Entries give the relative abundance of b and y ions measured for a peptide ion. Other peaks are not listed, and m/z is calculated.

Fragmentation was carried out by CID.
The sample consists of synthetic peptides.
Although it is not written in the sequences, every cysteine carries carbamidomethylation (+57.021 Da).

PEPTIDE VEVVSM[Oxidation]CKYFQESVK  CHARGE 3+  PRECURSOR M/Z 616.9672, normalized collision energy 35
229.118/11.0 = b2
231.632/0.1 = y4²⁺
246.181/0.2 = y2
295.661/0.2 = y5²⁺
328.187/4.1 = b3
333.213/0.3 = y3
369.195/0.3 = y6²⁺
427.255/1.4 = b4
450.727/0.5 = y7²⁺
462.256/0.3 = y4
475.228/0.4 = b8²⁺
514.287/1.8 = b5
514.774/1.8 = y8²⁺
556.759/0.5 = b9²⁺
590.314/1.6 = y5
594.790/1.3 = y9²⁺
630.294/0.4 = b10²⁺
661.323/0.9 = b6
668.307/1.9 = y10²⁺
694.323/0.3 = b11²⁺
711.823/16.9 = y11²⁺
737.383/1.2 = y6
758.844/0.3 = b12²⁺
761.357/31.6 = y12²⁺
802.360/1.1 = b13²⁺
810.892/100.0 = y13²⁺
821.353/0.5 = b7
851.894/0.2 = b14²⁺
875.413/11.2 = y14²⁺
900.446/1.2 = y7
949.448/0.2 = b8
1028.541/0.1 = y8
1112.511/0.1 = b9
1259.580/0.1 = b10
1422.639/0.1 = y11

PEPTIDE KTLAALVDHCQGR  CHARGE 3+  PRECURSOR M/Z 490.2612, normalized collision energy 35
172.121/0.1 = b3²⁺
175.119/1.1 = y1
230.150/1.8 = b2
232.140/0.9 = y2
243.158/0.2 = b5²⁺
260.618/0.1 = y4²⁺
329.148/9.4 = y5²⁺
343.234/0.7 = b3
349.234/0.4 = b7²⁺
360.199/2.5 = y3
386.661/3.7 = y6²⁺
414.271/2.0 = b4
436.196/3.4 = y7²⁺
475.277/6.2 = b9²⁺
485.308/0.7 = b5
492.738/0.7 = y8²⁺
520.230/7.5 = y4
528.256/9.6 = y9²⁺
555.292/1.9 = b10²⁺
563.775/10.2 = y10²⁺
598.392/1.9 = b6
619.322/0.8 = b11²⁺
620.317/42.6 = y11²⁺
647.832/0.9 = b12²⁺
657.289/4.5 = y5
670.841/100.0 = y12²⁺
697.461/0.9 = b7
772.315/5.4 = y6
812.488/2.6 = b8
871.384/3.4 = y7
949.547/0.1 = b9
984.468/1.0 = y8
1055.505/0.5 = y9
1109.577/0.1 = b10
1126.542/0.5 = y10

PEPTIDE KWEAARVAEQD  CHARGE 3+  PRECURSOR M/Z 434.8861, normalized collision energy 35
134.045/10.1 = y1
158.094/0.1 = b2²⁺
258.134/1.3 = b4²⁺
262.103/7.2 = y2
293.653/2.5 = b5²⁺
315.182/0.1 = b2
359.180/1.5 = y6²⁺
371.703/12.4 = b6²⁺
394.698/2.2 = y7²⁺
421.238/7.8 = b7²⁺
444.224/3.6 = b3
456.756/45.2 = b8²⁺
462.183/0.6 = y4
515.261/2.1 = b4
521.277/51.5 = b9²⁺
561.251/1.0 = y5
585.307/100.0 = b10²⁺
586.298/87.5 = b5
717.353/0.4 = y6
742.399/0.1 = b6
788.390/0.1 = y7
1041.548/0.3 = b9

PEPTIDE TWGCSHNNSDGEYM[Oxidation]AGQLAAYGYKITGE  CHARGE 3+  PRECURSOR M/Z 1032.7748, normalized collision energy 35
306.130/2.9 = y3
345.156/0.8 = b3
365.142/1.0 = b6²⁺
384.200/1.6 = y7²⁺
419.214/3.4 = y4
422.164/3.1 = b7²⁺
479.185/1.3 = b8²⁺
501.251/1.2 = y9²⁺
505.186/2.4 = b4
522.701/2.9 = b9²⁺
547.309/20.7 = y5
580.215/5.1 = b10²⁺
592.218/5.1 = b5
593.311/4.3 = y11²⁺
608.725/2.6 = b11²⁺
657.340/1.0 = y12²⁺
673.247/9.1 = b12²⁺
710.372/19.8 = y6
721.370/2.0 = y14²⁺
729.277/4.5 = b6
754.778/13.8 = b13²⁺
767.393/64.4 = y7
828.296/12.1 = b14²⁺
863.815/16.2 = b15²⁺
876.419/15.3 = y16²⁺
892.325/12.5 = b16²⁺
930.457/85.2 = y8
940.940/19.3 = y17²⁺
957.363/36.6 = b8
969.451/36.0 = y18²⁺
1001.494/100.0 = y9
1012.897/31.6 = b18²⁺
1044.395/1.5 = b9
1048.415/19.0 = b19²⁺
1070.481/7.5 = y20²⁺
1072.531/48.9 = y10
1083.934/37.9 = b20²⁺
1127.502/4.3 = y21²⁺
1159.422/15.4 = b10
1185.615/27.5 = y11
1193.976/6.2 = b22²⁺
1216.444/5.0 = b11
1253.053/10.9 = y23²⁺
1313.674/4.6 = y12
1345.486/16.7 = b12
1370.695/12.9 = y13
1376.584/12.6 = y25²⁺
1405.095/7.5 = y26²⁺
1441.732/9.6 = y14
1475.132/3.7 = b27²⁺
1498.135/4.6 = y27²⁺
1508.550/8.7 = b13
1588.768/4.6 = y15
1726.622/3.7 = b15
1783.644/0.6 = b16

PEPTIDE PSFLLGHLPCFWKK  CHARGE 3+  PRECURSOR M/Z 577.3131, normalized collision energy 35
185.092/7.7 = b2
231.147/1.1 = y3²⁺
275.208/2.9 = y2
332.160/8.0 = b3
376.708/38.0 = b7²⁺
433.223/36.5 = y6²⁺
433.250/36.5 = b8²⁺
445.245/12.5 = b4
461.287/3.0 = y3
481.777/6.0 = b9²⁺
489.765/21.8 = y7²⁺
558.295/39.8 = y8²⁺
558.329/39.8 = b5
561.792/23.6 = b10²⁺
586.805/9.4 = y9²⁺
608.355/4.3 = y4
615.350/5.6 = b6
635.326/4.5 = b11²⁺
643.347/21.7 = y10²⁺
699.889/48.3 = y11²⁺
728.366/8.7 = b12²⁺
752.409/26.1 = b7
768.386/6.7 = y5
773.424/100.0 = y12²⁺
792.413/12.8 = b13²⁺
816.940/85.7 = y13²⁺
865.439/68.0 = y6
865.493/68.0 = b8
962.546/0.4 = b9
978.523/6.6 = y7
1115.582/0.4 = y8
1122.576/0.2 = b10
1172.603/1.5 = y9
1269.645/1.8 = b11
1285.687/0.6 = y10
1455.724/2.2 = b12

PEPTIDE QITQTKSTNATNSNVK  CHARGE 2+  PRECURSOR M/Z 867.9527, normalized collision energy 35
242.150/0.3 = b2
246.181/0.4 = y2
343.198/3.6 = b3
360.224/5.2 = y3
424.217/0.9 = y8²⁺
447.256/8.4 = y4
471.256/2.9 = b4
537.283/8.2 = b10²⁺
561.299/8.3 = y5
572.304/6.4 = b5
582.304/0.4 = y11²⁺
587.807/1.6 = b11²⁺
632.828/5.0 = y12²⁺
644.828/2.9 = b12²⁺
662.347/16.4 = y6
688.344/6.8 = b13²⁺
696.857/4.6 = y13²⁺
700.399/6.8 = b6
733.384/13.4 = y7
745.366/2.7 = b14²⁺
747.381/53.8 = y14²⁺
787.431/5.3 = b7
794.900/15.1 = b15²⁺
803.923/7.4 = y15²⁺
847.427/19.5 = y8
888.479/1.2 = b8
948.474/22.5 = y9
1002.521/3.7 = b9
1035.506/100.0 = y10
1073.559/3.3 = b10
1163.601/38.4 = y11
1174.606/4.2 = b11
1264.649/27.3 = y12
1288.649/2.2 = b12
1375.681/3.0 = b13
1392.708/5.6 = y13
1489.724/2.5 = b14
1493.755/13.2 = y14
1588.792/1.2 = b15
1606.839/0.2 = y15

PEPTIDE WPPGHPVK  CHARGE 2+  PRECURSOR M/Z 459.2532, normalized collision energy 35
147.113/3.5 = y1
246.181/2.7 = y2
269.161/1.1 = y5²⁺
284.139/28.3 = b2
288.140/0.4 = b5²⁺
317.687/17.3 = y6²⁺
336.666/1.3 = b6²⁺
343.234/7.7 = y3
366.214/19.0 = y7²⁺
381.192/2.6 = b3
386.200/2.9 = b7²⁺
438.214/20.6 = b4
480.293/0.6 = y4
537.314/1.6 = y5
575.273/4.5 = b5
634.367/100.0 = y6
672.325/3.3 = b6
731.420/10.7 = y7
771.394/6.3 = b7

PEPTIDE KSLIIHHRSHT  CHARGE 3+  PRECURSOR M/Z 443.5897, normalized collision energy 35
120.066/0.1 = y1
129.066/7.8 = y2²⁺
165.113/0.1 = b3²⁺
216.134/1.9 = b2
257.124/3.9 = y2
278.197/2.1 = b5²⁺
319.162/8.0 = y5²⁺
329.218/8.8 = b3
344.156/5.6 = y3
387.691/7.1 = y6²⁺
415.256/14.7 = b7²⁺
442.302/0.2 = b4
444.233/0.6 = y7²⁺
493.306/4.7 = b8²⁺
500.258/19.1 = y4
500.775/19.1 = y8²⁺
536.822/9.4 = b9²⁺
555.386/6.8 = b5
557.317/27.1 = y9²⁺
600.833/100.0 = y10²⁺
605.352/40.5 = b10²⁺
637.316/6.4 = y5
692.445/2.2 = b6
774.375/2.0 = y6
887.459/0.3 = y7
985.605/0.1 = b8

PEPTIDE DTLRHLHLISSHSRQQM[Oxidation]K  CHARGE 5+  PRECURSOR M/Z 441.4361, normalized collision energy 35
147.113/3.4 = y1
208.447/0.5 = b5³⁺
211.607/0.6 = y3²⁺
217.082/3.7 = b2
236.127/0.6 = y5³⁺
246.142/0.5 = b6³⁺
265.138/0.4 = y6³⁺
275.636/1.3 = y4²⁺
294.148/2.1 = y2
310.824/10.5 = y7³⁺
312.167/6.5 = b5²⁺
329.523/3.4 = b8³⁺
330.166/0.9 = b3
339.835/4.2 = y8³⁺
353.687/3.5 = y5²⁺
368.709/11.5 = b6²⁺
368.845/11.5 = y9³⁺
396.228/30.7 = b10³⁺
397.203/31.1 = y6²⁺
406.540/11.4 = y10³⁺
422.207/43.6 = y3
425.239/100.0 = b11³⁺
437.238/0.1 = b7²⁺
444.235/1.2 = y11³⁺
465.732/13.2 = y7²⁺
470.925/12.4 = b12³⁺
489.921/32.5 = y12³⁺
493.780/29.3 = b8²⁺
499.936/9.2 = b13³⁺
509.248/16.6 = y8²⁺
527.616/6.8 = y13³⁺
550.265/13.4 = y4
550.322/13.4 = b9²⁺
552.764/59.6 = y9²⁺
573.302/5.0 = y14³⁺
593.838/4.3 = b10²⁺
594.655/4.9 = b15³⁺
609.306/11.3 = y10²⁺
623.326/16.4 = b5
625.336/3.0 = y15³⁺
637.342/7.4 = b16³⁺
637.354/7.4 = b11²⁺
663.030/0.5 = y16³⁺
665.848/11.4 = y11²⁺
686.353/0.6 = b17³⁺
696.713/0.8 = y17³⁺
706.366/0.7 = y5
734.378/0.9 = y12²⁺
736.410/7.0 = b6
749.400/0.1 = b13²⁺
790.920/0.1 = y13²⁺
793.398/1.0 = y6
827.450/0.1 = b14²⁺
859.449/0.1 = y14²⁺
873.469/1.1 = b7
891.480/0.1 = b15²⁺

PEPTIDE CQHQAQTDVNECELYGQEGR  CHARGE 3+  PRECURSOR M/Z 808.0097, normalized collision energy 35
232.140/4.6 = y2
245.124/0.3 = y4²⁺
355.167/0.8 = y6²⁺
361.183/15.4 = y3
377.158/1.7 = b6²⁺
411.709/0.4 = y7²⁺
426.155/0.9 = b3
427.682/0.9 = b7²⁺
476.230/2.4 = y8²⁺
485.196/7.4 = b8²⁺
489.242/10.8 = y4
534.730/6.5 = b9²⁺
546.263/100.0 = y5
554.214/1.5 = b4
556.245/4.1 = y9²⁺
591.751/10.6 = b10²⁺
620.767/1.7 = y10²⁺
625.251/3.4 = b5
656.273/23.1 = b11²⁺
677.788/12.8 = y11²⁺
709.326/70.8 = y6
727.322/2.3 = y12²⁺
736.288/13.3 = b12²⁺
753.310/5.1 = b6
784.836/3.2 = y13²⁺
800.809/1.9 = b13²⁺
822.410/21.8 = y7
835.360/6.0 = y14²⁺
854.357/3.7 = b7
857.351/53.5 = b14²⁺
899.389/2.6 = y15²⁺
938.883/78.5 = b15²⁺
951.453/17.8 = y8
967.394/13.9 = b16²⁺
969.384/6.3 = b8
998.937/0.9 = y17²⁺
1067.466/1.2 = y18²⁺
1068.453/14.5 = b9
1095.944/32.2 = b18²⁺
1111.484/19.3 = y9
1124.455/7.3 = b19²⁺
1131.496/0.8 = y19²⁺
1182.496/3.7 = b10
1240.526/5.8 = y10
1311.538/4.1 = b11
1354.569/6.3 = y11
1453.638/1.6 = y12
1471.569/0.3 = b12
1568.665/0.6 = y13
1600.611/0.2 = b13
1713.696/0.2 = b14
1933.780/0.3 = b16

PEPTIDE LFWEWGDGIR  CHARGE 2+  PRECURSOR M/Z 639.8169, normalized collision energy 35
259.140/0.2 = y5²⁺
261.160/19.5 = b2
288.203/3.6 = y2
345.224/11.4 = y3
352.180/0.7 = y6²⁺
447.239/15.5 = b3
460.251/11.0 = y4
509.741/90.0 = y8²⁺
517.273/67.3 = y5
576.282/36.9 = b4
583.275/9.5 = y9²⁺
703.352/87.8 = y6
762.361/29.2 = b5
819.382/6.4 = b6
832.395/47.1 = y7
934.409/7.3 = b7
991.431/3.0 = b8
1018.474/100.0 = y8
1104.515/11.5 = b9
1165.542/2.5 = y9

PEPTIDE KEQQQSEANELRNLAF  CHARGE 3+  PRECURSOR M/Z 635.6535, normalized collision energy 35
237.123/9.5 = y2
257.635/0.1 = b4²⁺
258.145/0.2 = b2
350.207/0.8 = y3
365.180/0.1 = b6²⁺
367.221/0.3 = y6²⁺
386.203/0.4 = b3
429.701/0.5 = b7²⁺
431.743/0.6 = y7²⁺
464.250/0.8 = y4
465.220/1.6 = b8²⁺
514.262/0.5 = b4
522.241/2.2 = b9²⁺
524.283/1.0 = y9²⁺
586.763/11.7 = b10²⁺
620.352/4.2 = y5
642.321/0.6 = b5
643.305/0.9 = b11²⁺
721.355/7.5 = b12²⁺
733.436/5.0 = y6
778.377/21.9 = b13²⁺
824.408/0.8 = y14²⁺
834.919/100.0 = b14²⁺
858.395/0.6 = b7
862.478/8.9 = y7
929.432/0.4 = b8
976.521/1.2 = y8
1043.475/0.3 = b9
1047.558/0.2 = y9
1172.518/0.2 = b10

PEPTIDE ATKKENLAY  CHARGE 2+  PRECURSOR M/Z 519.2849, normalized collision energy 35
173.092/3.2 = b2
182.081/42.4 = y1
215.145/0.6 = b4²⁺
253.118/14.0 = y2
301.187/1.2 = b3
366.202/1.4 = y3
369.195/0.9 = y6²⁺
393.229/4.4 = b7²⁺
428.748/100.0 = b8²⁺
429.282/18.2 = b4
433.243/5.9 = y7²⁺
480.245/6.2 = y4
483.766/8.5 = y8²⁺
558.325/1.9 = b5
609.288/2.4 = y5
672.367/1.5 = b6
737.383/2.2 = y6
785.452/3.6 = b7
856.489/38.6 = b8
865.478/0.5 = y7

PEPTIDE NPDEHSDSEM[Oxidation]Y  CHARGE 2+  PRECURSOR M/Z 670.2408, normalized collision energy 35
212.103/5.6 = b2
297.119/1.7 = b5²⁺
327.130/6.4 = b3
329.117/63.2 = y2
456.173/9.1 = b4
458.159/11.6 = y3
506.186/7.2 = b9²⁺
507.179/30.1 = y8²⁺
545.191/22.3 = y4
564.693/7.9 = y9²⁺
579.704/17.5 = b10²⁺
593.231/15.9 = b5
613.219/20.7 = y10²⁺
660.218/0.9 = y5
680.263/4.1 = b6
747.250/7.3 = y6
795.290/25.3 = b7
882.322/16.9 = b8
884.309/24.9 = y7
1011.365/40.9 = b9
1013.352/100.0 = y8
1128.379/1.5 = y9
1158.400/1.5 = b10